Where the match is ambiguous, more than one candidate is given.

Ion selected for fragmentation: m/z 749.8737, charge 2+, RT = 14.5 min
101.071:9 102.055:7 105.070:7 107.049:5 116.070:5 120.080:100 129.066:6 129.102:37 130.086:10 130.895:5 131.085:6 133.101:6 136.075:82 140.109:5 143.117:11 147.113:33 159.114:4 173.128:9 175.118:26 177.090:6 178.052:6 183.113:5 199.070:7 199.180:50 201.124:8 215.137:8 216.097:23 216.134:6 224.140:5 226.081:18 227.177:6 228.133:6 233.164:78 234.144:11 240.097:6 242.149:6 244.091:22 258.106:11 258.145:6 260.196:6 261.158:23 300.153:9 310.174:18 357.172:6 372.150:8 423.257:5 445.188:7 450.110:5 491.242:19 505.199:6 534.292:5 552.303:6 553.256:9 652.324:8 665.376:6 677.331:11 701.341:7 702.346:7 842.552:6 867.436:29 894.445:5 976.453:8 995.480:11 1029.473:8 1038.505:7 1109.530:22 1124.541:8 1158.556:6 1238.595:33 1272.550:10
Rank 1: FLNEQSDIELYK - 0.99
Modifications: none
Molecular formula: C68H103N15O23
Theoretical neutral mass: 1497.7351 Da
Error: -1.5 ppm
Explained intensity: 61%
Cleavages seen: 9 of 11
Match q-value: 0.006
From protein: alpha-amylase (amyA, Q54TS5)
Position in protein: 311-322
Species: Dictyostelium discoideum
Residues whose order the peaks leave open: F1-L2, S6-D7
Peak labels: 101.071 is imm(Q), 102.055 is imm(E), 120.080 is imm(F), 129.102 is y1-18, 130.086 is y1-17, 136.075 is imm(Y), 147.113 is y1, 216.097 is internal QS, 226.081 is internal NE-18, 228.133 is internal LN, 233.164 is a2, 240.097 is internal EQ-18, 244.091 is internal NE, 258.106 is internal EQ, 261.158 is b2, 310.174 is y2, 357.172 is internal LNE, 372.150 is internal NEQ, 423.257 is y3, 445.188 is internal SDIE, 534.292 is y4-18, 552.303 is y4, 665.376 is y5, 867.436 is y7, 995.480 is y8, 1124.541 is y9, 1238.595 is y10

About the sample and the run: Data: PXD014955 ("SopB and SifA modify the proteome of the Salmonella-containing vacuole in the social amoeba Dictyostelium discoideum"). Species listed for the study: Dictyostelium discoideum and Salmonella enterica subsp. enterica serovar Typhimurium str. 14028S. Sample conditions: fraction: gel slice 4. The protease here was trypsin. Acquisition details: instrument Q Exactive, fragmentation HCD.